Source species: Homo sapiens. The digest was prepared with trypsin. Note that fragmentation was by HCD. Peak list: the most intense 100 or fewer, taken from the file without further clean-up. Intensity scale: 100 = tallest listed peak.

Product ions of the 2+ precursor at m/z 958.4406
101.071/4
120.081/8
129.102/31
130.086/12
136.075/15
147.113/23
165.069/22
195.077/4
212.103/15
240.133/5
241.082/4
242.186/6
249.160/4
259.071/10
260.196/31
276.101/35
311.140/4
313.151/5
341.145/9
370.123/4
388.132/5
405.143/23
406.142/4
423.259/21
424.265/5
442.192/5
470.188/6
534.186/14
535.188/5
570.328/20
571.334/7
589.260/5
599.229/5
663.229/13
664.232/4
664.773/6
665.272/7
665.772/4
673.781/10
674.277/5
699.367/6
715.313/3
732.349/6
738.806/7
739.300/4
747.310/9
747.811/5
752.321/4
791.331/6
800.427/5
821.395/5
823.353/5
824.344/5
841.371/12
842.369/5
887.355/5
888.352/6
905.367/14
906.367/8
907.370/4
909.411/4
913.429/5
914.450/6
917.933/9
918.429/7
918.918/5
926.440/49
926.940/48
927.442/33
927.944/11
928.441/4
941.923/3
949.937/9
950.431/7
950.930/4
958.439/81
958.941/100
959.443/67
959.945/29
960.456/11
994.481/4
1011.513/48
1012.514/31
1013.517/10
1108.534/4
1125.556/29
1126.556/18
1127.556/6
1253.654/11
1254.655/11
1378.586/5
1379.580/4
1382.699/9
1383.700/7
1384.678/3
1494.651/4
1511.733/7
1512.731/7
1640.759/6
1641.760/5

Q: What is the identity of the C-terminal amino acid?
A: Lysine (K).

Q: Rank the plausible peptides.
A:
1. M[Oxidation]QEEEKNPNTEFYLK - confident

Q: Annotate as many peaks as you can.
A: 101.071 = immonium Q | 120.081 = immonium F | 129.102 = y1-H2O | 130.086 = y1-NH3 | 136.075 = immonium Y | 147.113 = y1 | 212.103 = b2-CH4SO | 242.186 = y2-H2O | 259.071 = b2-NH3 | 260.196 = y2 | 276.101 = b2 | 311.140 = FY internal | 313.151 = PNT internal | 341.145 = b3-CH4SO | 370.123 = EEE-H2O internal | 388.132 = EEE internal | 405.143 = b3 | 423.259 = y3 | 424.265 = y3 M+1 | 442.192 = PNTE internal | 470.188 = b4-CH4SO | 534.186 = b4 | 535.188 = b4 M+1 | 570.328 = y4 | 571.334 = y4 M+1 | 589.260 = PNTEF internal | 599.229 = b5-CH4SO | 663.229 = b5 | 664.232 = b5 M+1 | 664.773 = b11-H2O^2 | 665.272 = b11-NH3^2 | 665.772 = b11-NH3^2 M+1 | 673.781 = b11^2 | 674.277 = b11^2 M+1 | 699.367 = y5 | 738.806 = b12-NH3^2 | 747.310 = b12^2 | 747.811 = b12^2 M+1 | 752.321 = PNTEFY internal | 791.331 = b6 | 800.427 = y6 | 841.371 = b7-CH4SO | 842.369 = b7-CH4SO M+1 | 887.355 = b7-H2O | 905.367 = b7 | 906.367 = b7 M+1 | 907.370 = b7 M+2 | 914.450 = y7 | 926.440 = parent-CH4SO^2 | 926.940 = parent-CH4SO^2 M+1 | 927.442 = parent-CH4SO^2 M+2 | 927.944 = parent-CH4SO^2 M+3 | 949.937 = parent-NH3^2 | 950.431 = parent-NH3^2 M+1 | 950.930 = parent-NH3^2 M+2 | 958.439 = parent^2 | 958.941 = parent^2 M+1 | 959.443 = parent^2 M+2 | 959.945 = parent^2 M+3 | 994.481 = y8-NH3 | 1011.513 = y8 | 1012.514 = y8 M+1 | 1013.517 = y8 M+2 | 1108.534 = y9-NH3 | 1125.556 = y9 | 1126.556 = y9 M+1 | 1127.556 = y9 M+2 | 1253.654 = y10 | 1254.655 = y10 M+1 | 1382.699 = y11 | 1383.700 = y11 M+1 | 1511.733 = y12 | 1512.731 = y12 M+1 | 1640.759 = y13 | 1641.760 = y13 M+1

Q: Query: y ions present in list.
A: y1, y2, y3, y4, y5, y6, y7, y8, y9, y10, y11, y12 and y13.